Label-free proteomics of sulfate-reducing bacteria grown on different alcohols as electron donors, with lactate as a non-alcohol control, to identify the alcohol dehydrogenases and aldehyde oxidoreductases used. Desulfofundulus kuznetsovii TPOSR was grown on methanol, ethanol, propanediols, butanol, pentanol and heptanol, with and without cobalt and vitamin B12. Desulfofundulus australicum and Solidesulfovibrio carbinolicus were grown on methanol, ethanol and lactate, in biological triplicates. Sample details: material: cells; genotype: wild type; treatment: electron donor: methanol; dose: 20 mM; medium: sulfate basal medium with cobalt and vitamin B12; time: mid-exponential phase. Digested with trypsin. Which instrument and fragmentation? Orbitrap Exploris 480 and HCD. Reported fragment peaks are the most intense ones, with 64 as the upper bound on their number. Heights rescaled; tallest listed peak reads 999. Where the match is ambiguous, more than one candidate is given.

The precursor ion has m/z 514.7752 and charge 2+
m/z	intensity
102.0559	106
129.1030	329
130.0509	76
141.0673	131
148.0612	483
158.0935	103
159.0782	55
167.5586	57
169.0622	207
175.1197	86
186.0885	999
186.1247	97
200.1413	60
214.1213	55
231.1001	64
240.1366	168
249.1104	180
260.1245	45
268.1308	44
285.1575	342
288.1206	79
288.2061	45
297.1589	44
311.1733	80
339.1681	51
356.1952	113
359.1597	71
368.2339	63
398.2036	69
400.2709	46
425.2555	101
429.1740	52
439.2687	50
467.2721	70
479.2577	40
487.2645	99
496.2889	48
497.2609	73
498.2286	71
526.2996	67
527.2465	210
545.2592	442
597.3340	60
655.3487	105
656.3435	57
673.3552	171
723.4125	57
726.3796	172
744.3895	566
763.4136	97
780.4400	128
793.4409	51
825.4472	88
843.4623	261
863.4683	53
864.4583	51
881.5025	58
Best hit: ANVAKPAAGTE
How sure: high
Alternatives: none
PTMs: none | Calculated monoisotopic mass: 1027.5298 Da | Mass error: +5.9 ppm | Cleavages seen: 8 of 10
Ion assignments:
102.0559: imm(E)
130.0509: y1-18
141.0673: internal-GT-18
148.0612: y1
158.0935: a2
159.0782: internal-GT
169.0622: b2-17
186.0885: b2
186.1247: internal-NV-28
200.1413: internal-AK
214.1213: internal-NV
231.1001: y2-18
240.1366: internal-PAA
249.1104: y2
268.1308: b3-17
285.1575: b3
288.1206: y3-18
297.1589: internal-PAAG
339.1681: b4-17
356.1952: b4
359.1597: y4-18
368.2339: internal-AKPA
398.2036: internal-PAAGT
479.2577: y10^2
527.2465: y6-18
545.2592: y6
655.3487: y7-18
673.3552: y7
723.4125: b8
726.3796: y8-18
744.3895: y8
763.4136: b9-17
780.4400: b9
825.4472: y9-18
843.4623: y9
864.4583: b10-17